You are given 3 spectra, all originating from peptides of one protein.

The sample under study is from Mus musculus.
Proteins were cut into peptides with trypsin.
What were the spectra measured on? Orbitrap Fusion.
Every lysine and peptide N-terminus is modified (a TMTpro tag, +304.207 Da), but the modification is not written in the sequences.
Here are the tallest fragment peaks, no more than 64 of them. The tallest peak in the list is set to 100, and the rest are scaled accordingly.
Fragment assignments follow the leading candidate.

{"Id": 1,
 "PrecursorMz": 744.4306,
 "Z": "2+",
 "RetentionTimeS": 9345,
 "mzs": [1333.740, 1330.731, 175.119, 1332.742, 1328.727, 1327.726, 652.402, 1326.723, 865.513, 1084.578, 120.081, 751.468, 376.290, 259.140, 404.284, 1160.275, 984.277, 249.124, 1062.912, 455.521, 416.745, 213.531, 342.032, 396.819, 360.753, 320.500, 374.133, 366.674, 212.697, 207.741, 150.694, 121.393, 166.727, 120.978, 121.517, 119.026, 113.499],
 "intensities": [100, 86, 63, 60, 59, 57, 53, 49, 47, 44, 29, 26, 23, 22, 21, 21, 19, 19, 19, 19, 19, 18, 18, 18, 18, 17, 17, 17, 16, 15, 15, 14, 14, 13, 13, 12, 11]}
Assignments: y1 +R (175.119), y9 (1084.578), b1 +V (404.284), b3 +TF (652.402), b4 +V (751.468), b5 +N (865.513), y2-NH3 (259.140), a1 (376.290), Imm-F (120.081)
Plausible peptides:
* VTFVNFTVTR | near certain, 99%

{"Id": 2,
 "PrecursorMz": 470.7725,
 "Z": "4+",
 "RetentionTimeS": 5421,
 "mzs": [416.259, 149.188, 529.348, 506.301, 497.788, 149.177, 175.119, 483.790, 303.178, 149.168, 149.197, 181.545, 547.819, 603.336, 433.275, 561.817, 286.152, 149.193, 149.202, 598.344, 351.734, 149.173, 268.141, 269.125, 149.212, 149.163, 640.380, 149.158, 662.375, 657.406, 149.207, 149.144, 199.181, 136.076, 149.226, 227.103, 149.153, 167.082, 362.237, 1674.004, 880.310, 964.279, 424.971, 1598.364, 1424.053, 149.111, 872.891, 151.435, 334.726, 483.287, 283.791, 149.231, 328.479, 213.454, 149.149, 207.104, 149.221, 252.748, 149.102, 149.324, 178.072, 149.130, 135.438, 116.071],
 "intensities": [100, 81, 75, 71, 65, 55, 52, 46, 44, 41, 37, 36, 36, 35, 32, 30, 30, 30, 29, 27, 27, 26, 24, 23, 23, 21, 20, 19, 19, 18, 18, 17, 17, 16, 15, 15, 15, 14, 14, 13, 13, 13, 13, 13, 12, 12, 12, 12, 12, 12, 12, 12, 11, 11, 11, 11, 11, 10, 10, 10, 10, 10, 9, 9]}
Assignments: y1 +R (175.119), y2 +Q (303.178), y3 +I (416.259), y4 +L (529.348), y5 +Q (657.406), b1 +G (362.237), b2 +A (433.275), b4 2+ +IR (351.734), b6 2+ +EY (497.788), b7 2+ +Q (561.817), y2-NH3 (286.152), y5-NH3 (640.380), b8-H2O 2+ (603.336), Imm-Y (136.076)
Plausible peptides:
* GAIREYQTQLIQR | near certain, 99%

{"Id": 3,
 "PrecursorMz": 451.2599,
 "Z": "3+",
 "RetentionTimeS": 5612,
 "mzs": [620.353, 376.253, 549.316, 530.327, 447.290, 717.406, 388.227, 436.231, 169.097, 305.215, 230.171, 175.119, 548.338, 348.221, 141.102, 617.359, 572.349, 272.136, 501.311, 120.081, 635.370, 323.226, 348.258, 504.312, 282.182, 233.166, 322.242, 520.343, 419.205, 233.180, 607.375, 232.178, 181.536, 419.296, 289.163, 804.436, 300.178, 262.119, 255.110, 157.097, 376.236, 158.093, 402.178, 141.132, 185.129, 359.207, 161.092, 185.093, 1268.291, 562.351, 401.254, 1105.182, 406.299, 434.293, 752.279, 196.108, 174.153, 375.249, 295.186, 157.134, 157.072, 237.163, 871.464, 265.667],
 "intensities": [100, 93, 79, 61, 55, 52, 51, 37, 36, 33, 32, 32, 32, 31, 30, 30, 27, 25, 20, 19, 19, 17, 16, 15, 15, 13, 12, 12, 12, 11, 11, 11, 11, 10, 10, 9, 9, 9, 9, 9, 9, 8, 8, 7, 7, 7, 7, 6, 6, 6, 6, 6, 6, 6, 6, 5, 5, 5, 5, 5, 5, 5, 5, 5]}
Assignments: y1 +R (175.119), y2 +N (289.163), y3 +F (436.231), y4 +L (549.316), y5 +A (620.353), y6 +P (717.406), y6 2+ (359.207), y7 +S (804.436), b1 +A (376.253), b2 +A (447.290), b3 +T (548.338), b4 +S (635.370), y1-NH3 (158.093), y2-NH3 (272.136), y3-NH3 (419.205), b3-H2O (530.327), b4-H2O (617.359), a1 (348.258), a2 (419.296), a3 (520.343), a4 (607.375), PA-CO internal (141.102), SP-CO internal (157.097), AL-CO internal (157.134), PA internal (169.097), SP internal (185.093), AL internal (185.129), FN internal (262.119), PAL internal (282.182), Imm-F (120.081), intact tag (305.215)
Plausible peptides:
* AATSPALFNR | near certain, 99%

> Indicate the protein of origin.
Cytoplasmic dynein 1 heavy chain 1 (Dync1h1, Q9JHU4).